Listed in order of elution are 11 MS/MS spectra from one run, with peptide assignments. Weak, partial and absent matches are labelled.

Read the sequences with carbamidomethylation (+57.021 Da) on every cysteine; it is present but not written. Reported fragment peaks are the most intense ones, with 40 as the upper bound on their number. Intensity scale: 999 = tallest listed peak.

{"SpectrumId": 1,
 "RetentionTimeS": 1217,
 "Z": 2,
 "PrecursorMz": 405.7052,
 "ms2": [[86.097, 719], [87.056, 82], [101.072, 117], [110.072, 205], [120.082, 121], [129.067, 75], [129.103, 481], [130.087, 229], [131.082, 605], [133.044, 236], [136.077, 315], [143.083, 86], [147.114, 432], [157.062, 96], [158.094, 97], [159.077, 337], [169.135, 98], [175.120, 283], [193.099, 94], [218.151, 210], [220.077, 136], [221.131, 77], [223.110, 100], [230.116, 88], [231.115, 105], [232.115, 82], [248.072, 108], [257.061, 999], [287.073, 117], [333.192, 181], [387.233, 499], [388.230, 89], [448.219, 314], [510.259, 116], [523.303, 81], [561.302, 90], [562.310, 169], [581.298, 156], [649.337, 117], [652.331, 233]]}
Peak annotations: 131.082 is a2; 129.103 is y1-H2O; 147.114 is y1; 159.077 is b2; 136.077 is imm. Y; 652.331 is y6; 130.087 is y1-NH3; 218.151 is y2; 581.298 is y5; 510.259 is y4; 230.116 is b3
Best match: SAAAYEAK
Reliability: high, 99%
Precursor mass error: +4.8 ppm

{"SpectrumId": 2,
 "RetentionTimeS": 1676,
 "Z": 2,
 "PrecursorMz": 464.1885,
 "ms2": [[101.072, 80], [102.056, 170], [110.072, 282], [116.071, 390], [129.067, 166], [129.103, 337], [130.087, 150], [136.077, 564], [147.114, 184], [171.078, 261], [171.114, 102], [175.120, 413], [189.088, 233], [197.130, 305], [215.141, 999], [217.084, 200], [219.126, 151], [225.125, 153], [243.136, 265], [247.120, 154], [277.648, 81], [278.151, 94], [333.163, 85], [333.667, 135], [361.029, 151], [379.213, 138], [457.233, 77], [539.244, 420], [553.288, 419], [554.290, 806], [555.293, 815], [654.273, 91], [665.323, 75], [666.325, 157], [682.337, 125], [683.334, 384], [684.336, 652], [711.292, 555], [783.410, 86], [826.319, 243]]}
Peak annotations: 711.292 is y6; 539.244 is y4; 175.120 is y1; 826.319 is y7; 189.088 is a2; 217.084 is b2; 379.213 is y3; 654.273 is y5
Best match: TDGDCGFR
Reliability: high, 99%
Precursor mass error: +7.8 ppm

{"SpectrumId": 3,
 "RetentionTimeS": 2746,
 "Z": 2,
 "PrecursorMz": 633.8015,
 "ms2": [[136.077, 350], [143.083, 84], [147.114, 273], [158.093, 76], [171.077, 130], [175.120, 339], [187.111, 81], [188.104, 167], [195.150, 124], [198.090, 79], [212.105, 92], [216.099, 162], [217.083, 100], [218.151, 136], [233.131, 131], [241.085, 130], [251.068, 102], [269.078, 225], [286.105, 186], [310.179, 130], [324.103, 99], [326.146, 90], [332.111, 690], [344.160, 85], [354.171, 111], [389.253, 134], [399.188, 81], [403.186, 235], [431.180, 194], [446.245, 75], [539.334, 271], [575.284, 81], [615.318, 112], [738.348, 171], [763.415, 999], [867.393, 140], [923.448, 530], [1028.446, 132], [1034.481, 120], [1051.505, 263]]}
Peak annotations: 763.415 is y6; 923.448 is y7; 136.077 is imm. Y; 175.120 is y1; 1051.505 is y8; 188.104 is a2; 216.099 is b2; 389.253 is y3; 1034.481 is y8-NH3; 212.105 is int(PN); 326.146 is b3-H2O; 344.160 is b3; 198.090 is b2-H2O; 158.093 is y1-NH3
Best match: NTQCPNYLTR
Reliability: high, 99%
Precursor mass error: +4.9 ppm

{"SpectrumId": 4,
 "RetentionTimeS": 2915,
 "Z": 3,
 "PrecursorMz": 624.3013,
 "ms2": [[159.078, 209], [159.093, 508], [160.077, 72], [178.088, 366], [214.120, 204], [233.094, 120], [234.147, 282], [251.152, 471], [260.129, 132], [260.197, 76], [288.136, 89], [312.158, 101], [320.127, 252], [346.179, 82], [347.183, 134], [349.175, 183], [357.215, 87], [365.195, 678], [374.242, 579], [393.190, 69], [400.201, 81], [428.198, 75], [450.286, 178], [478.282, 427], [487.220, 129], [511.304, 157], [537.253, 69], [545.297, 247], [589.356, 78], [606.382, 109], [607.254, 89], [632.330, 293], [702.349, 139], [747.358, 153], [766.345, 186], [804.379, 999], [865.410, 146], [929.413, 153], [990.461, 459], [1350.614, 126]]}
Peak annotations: 214.120 is b2; 1350.614 is y12
Best match: VNAVHPGYVDTDMTSHK
Reliability: low, 60%

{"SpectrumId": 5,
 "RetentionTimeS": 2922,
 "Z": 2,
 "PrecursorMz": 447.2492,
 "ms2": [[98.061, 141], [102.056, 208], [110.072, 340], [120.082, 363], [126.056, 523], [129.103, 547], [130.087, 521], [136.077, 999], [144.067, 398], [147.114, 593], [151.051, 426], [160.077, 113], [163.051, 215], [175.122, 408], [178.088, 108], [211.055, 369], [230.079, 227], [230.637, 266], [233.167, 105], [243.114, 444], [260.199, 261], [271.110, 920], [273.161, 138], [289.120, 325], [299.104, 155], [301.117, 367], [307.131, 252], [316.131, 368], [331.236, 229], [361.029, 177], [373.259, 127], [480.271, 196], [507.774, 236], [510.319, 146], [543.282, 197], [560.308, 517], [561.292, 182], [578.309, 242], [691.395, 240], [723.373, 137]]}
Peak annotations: 175.122 is y1; 120.082 is imm. F; 578.309 is y4; 691.395 is y5
Best match: TTLFQQR
Reliability: medium, 80%

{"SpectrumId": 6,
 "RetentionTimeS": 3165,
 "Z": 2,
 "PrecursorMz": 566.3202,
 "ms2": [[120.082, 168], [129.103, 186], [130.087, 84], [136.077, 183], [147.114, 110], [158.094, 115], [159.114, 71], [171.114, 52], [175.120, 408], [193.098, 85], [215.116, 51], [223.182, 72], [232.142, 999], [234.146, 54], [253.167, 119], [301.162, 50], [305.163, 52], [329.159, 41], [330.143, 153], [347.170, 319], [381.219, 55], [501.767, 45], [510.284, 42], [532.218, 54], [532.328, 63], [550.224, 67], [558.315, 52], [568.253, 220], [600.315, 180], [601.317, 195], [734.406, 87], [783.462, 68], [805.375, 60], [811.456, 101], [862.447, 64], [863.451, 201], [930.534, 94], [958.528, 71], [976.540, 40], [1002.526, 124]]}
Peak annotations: 175.120 is y1; 600.315 is b5; 120.082 is imm. F; 253.167 is b2-NH3; 158.094 is y1-NH3; 862.447 is y7; 532.328 is y4; 381.219 is b3-H2O; 305.163 is y2-NH3
Best match: IRESNPLFR
Reliability: fairly high, 90%
Precursor mass error: +5.5 ppm
Species: Bombyx mori

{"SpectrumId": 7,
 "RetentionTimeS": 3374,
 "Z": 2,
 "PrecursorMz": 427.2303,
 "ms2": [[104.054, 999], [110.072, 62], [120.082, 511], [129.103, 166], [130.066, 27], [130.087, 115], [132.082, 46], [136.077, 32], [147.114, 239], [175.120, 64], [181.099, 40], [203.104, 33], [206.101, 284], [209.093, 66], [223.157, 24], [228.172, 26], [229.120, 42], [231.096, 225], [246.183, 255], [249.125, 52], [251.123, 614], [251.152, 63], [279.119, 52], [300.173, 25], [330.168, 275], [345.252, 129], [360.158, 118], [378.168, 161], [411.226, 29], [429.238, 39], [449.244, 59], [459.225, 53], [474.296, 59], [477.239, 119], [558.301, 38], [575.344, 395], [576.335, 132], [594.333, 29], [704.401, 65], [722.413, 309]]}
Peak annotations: 104.054 is imm. M; 251.123 is a2; 120.082 is imm. F; 575.344 is y5; 722.413 is y6; 330.168 is int(TEV); 246.183 is y2; 147.114 is y1; 129.103 is y1-H2O; 378.168 is int(FTE); 345.252 is y3; 477.239 is int(FTEV); 360.158 is int(FTE-H2O); 130.087 is y1-NH3; 704.401 is y6-H2O; 474.296 is y4; 279.119 is b2; 249.125 is int(FT); 229.120 is int(EV); 429.238 is int(TEVV); 228.172 is y2-H2O
Best match: MFTEVVK
Reliability: high, 99%
Precursor mass error: +5.3 ppm

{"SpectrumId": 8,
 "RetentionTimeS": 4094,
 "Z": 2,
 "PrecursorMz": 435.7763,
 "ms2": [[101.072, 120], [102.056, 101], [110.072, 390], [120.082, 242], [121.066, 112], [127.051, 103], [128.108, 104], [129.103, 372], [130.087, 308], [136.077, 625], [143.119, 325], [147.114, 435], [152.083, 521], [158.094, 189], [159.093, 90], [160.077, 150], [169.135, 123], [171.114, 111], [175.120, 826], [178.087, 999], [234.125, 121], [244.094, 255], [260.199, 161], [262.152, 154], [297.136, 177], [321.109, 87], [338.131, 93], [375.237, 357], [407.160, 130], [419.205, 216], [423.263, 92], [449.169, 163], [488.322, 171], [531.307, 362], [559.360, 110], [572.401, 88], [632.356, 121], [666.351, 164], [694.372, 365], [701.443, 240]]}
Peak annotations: 175.120 is y1; 143.119 is a2; 158.094 is y1-NH3; 171.114 is b2; 102.056 is imm. E
Best match: AVEAVLLR
Reliability: fairly high, 85%
Precursor mass error: +5.3 ppm
Species: Bombyx mori

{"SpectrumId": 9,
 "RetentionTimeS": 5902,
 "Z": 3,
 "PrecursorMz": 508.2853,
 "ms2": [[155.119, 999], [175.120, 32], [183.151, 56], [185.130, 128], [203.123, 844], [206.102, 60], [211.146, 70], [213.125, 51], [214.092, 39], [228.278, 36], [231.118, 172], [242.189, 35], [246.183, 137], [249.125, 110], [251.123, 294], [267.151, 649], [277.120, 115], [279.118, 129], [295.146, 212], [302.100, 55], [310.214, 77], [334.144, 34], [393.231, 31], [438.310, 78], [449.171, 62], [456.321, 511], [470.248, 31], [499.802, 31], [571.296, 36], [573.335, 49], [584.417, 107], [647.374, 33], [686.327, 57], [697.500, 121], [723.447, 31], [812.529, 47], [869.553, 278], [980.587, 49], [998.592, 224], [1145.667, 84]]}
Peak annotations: 203.123 is a2; 267.151 is int(FF-CO); 456.321 is y4; 251.123 is int(MF-CO); 869.553 is y8; 998.592 is y9; 295.146 is int(FF); 231.118 is b2; 246.183 is y2; 279.118 is int(MF); 697.500 is y6; 277.120 is int(FE); 249.125 is int(FE-CO); 584.417 is y5; 1145.667 is y10; 438.310 is y4-H2O; 310.214 is int(PIV); 211.146 is int(PI); 449.171 is int(FEGD); 183.151 is int(PI-CO); 302.100 is int(EGD); 573.335 is y10++; 980.587 is y9-H2O; 812.529 is y7; 242.189 is int(IK); 334.144 is int(FEG); 499.802 is y9++
Best match: VMFFEGDIKPIVK
Reliability: high, 99%
Precursor mass error: +4.9 ppm
Species: Bombyx mori

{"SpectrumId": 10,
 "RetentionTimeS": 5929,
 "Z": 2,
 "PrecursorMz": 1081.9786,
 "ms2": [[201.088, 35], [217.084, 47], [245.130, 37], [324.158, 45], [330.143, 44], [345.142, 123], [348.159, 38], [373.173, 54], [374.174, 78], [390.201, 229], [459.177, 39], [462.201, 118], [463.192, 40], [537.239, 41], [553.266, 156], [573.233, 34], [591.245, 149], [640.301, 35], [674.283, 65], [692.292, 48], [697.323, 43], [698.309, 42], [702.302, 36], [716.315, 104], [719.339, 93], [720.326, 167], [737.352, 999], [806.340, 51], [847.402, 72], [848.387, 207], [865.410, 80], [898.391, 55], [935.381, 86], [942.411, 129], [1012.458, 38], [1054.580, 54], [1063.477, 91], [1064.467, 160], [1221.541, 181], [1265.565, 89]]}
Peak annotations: 1221.541 is y10; 942.411 is b8; 716.315 is b6; 1265.565 is b11; 898.391 is y7; 698.309 is b6-H2O; 459.177 is b4; 201.088 is b2
Best match: AEEEKEPEPPEPFEYLDD
Reliability: fairly high, 90%
Precursor mass error: +9.8 ppm
Species: Bombyx mori

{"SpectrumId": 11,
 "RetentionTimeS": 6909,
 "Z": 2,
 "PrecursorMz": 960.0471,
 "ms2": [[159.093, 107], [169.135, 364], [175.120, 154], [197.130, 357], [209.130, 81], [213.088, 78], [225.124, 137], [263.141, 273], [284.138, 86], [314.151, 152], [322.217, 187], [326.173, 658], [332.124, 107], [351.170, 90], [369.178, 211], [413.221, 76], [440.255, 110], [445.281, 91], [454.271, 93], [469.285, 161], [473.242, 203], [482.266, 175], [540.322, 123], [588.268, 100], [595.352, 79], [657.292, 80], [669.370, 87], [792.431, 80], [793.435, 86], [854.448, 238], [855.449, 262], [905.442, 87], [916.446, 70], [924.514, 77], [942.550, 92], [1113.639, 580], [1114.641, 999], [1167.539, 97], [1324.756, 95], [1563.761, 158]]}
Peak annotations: 369.178 is b4; 482.266 is b5; 1324.756 is y12; 454.271 is a5; 351.170 is b4-H2O; 595.352 is b6; 924.514 is y8
Best match: [-17.0265]-QVTGLLSTLVTSTFVIEK
Reliability: low, 60%

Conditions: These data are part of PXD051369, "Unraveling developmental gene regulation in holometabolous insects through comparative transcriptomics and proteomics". The sample originates from Bombyx mori. Sample details: material: whole animal; time: egg, freshly laid (white); stage: egg. The protease here was trypsin. Which instrument and fragmentation? Orbitrap Exploris 480 and HCD.